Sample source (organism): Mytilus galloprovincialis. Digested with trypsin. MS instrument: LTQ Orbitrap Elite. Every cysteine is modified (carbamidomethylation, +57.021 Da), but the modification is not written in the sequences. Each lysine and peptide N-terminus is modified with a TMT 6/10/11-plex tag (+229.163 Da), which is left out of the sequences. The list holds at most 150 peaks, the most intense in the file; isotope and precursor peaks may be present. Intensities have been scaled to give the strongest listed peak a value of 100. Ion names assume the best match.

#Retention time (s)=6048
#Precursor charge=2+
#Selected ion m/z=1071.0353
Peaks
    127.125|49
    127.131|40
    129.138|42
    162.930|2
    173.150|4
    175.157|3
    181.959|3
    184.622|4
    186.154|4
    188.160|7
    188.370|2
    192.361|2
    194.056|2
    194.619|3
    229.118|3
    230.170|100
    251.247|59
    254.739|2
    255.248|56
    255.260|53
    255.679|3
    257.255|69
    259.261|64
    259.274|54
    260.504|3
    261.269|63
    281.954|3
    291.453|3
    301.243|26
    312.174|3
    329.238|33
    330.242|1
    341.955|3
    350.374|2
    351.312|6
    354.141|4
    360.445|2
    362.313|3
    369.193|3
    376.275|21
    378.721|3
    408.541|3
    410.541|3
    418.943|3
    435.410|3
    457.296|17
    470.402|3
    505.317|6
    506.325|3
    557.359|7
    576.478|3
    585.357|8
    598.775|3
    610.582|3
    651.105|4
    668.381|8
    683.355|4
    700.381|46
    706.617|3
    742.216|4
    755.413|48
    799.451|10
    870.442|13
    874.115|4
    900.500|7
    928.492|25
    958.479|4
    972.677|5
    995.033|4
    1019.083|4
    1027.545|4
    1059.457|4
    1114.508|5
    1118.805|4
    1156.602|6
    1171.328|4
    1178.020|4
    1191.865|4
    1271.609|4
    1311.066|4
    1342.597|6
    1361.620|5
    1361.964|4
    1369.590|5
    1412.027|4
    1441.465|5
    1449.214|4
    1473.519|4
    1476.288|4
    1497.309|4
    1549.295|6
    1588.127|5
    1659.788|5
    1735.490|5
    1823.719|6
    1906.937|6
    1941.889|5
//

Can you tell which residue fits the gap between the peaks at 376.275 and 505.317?
Taking the difference yields 129.042, in agreement with glutamate (E), residue mass 129.043.

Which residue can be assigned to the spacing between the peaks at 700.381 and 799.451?
Peak-to-peak difference 99.070; matches valine (V), residue mass 99.068.

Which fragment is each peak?
376.275: y1, 505.317: y2, 668.381: y3, 755.413: y4, 870.442: y5, 1114.508: y7, 329.238: b1, 457.296: b2, 585.357: b3, 700.381: b4, 799.451: b5, 928.492: b6, 1156.602: b8, 598.775: y8-NH3(2+), 683.355: b4-NH3, 301.243: a1, 557.359: a3, 900.500: a6, 230.170: cleaved tag, 127.125: reporter, 127.131: reporter, 129.138: reporter, 330.242: b1 13C, 506.325: y2 13C

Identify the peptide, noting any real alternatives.
VQQDVEVEDN[+0.9840]SYEK - 0.99

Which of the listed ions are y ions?
y1, y2, y3, y4, y5 and y7.

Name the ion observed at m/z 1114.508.
The peak at m/z 1114.508 is the ion y7, which here means the last 7 residues (EDNSYEK), charge 1+.